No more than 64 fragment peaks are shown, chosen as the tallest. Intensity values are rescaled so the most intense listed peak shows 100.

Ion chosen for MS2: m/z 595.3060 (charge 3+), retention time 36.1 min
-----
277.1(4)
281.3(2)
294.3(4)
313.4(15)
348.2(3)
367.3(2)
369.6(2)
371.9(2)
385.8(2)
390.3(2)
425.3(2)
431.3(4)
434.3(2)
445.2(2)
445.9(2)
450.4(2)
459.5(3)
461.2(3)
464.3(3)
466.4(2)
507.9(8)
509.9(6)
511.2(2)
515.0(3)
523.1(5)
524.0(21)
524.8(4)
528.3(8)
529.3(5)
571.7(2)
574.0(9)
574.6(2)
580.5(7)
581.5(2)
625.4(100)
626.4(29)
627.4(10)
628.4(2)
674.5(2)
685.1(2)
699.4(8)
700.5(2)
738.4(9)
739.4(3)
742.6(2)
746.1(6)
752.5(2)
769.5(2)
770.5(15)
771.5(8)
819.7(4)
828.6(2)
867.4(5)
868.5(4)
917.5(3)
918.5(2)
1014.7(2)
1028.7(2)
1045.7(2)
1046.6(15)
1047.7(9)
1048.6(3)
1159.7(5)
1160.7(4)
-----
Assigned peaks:
y2 +M(+15.99)K: 294.3
y3 +H: 431.3
y4 +P: 528.3
y5 +P: 625.4
y5++: 313.4
y6 +I: 738.4
y7 +E: 867.4
y7++: 434.3
y8 +F: 1014.7
y8++: 507.9
y13++: 742.6
b7: 699.4
b8 +A: 770.5
b9 +F: 917.5
b9++: 459.5
b10 +E: 1046.6
b10++: 524.0
b11 +I: 1159.7
b11++: 580.5
b14++ +PPH: 746.1
y5 M+1: 626.4
b7 M+1: 700.5
y6 M+1: 739.4
b8 M+1: 771.5
y7 M+1: 868.5
b9 M+1: 918.5
b10 M+1: 1047.7
b11 M+1: 1160.7
Call: N(+0.98)GKDLGLAFEIPPHM(+15.99)K
Chance of being right: 98%
Mass error: -0.7 ppm
Bonds covered: 9 of 15
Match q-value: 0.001
From protein: ATP-dependent RNA helicase DDX1 (DDX1, Q92499)
Protein positions: 208-223
Order not shown by the fragments: N1-K3, D4-L7, M15-K16

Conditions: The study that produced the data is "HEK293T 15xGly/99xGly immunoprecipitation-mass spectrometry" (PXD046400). Sample source (organism): Homo sapiens. The sample: strain: HEK293T; material: cells; extract: anti-HA immunoprecipitate. The protease used was trypsin. The fragmentation method was CID, and the measurements were made on LTQ Orbitrap Elite. Fragment m/z values are accurate only to about 0.5.